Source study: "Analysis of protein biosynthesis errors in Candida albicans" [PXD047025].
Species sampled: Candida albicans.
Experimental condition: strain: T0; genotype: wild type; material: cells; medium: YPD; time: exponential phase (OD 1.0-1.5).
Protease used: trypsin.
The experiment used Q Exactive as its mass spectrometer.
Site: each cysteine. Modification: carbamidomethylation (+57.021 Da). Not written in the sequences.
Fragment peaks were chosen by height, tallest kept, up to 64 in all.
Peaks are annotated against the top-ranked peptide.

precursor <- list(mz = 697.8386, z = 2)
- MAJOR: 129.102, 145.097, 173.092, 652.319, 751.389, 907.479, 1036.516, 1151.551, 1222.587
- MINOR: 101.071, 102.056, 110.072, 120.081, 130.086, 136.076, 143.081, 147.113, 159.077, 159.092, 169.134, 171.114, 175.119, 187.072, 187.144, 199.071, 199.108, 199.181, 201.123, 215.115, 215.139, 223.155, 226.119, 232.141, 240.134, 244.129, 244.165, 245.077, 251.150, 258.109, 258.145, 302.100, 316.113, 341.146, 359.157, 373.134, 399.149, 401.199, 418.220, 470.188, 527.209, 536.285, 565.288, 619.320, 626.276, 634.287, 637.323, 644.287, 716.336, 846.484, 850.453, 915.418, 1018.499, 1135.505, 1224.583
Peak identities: none
Plausible peptides: no confident match
Neutral mass: 1393.663 Da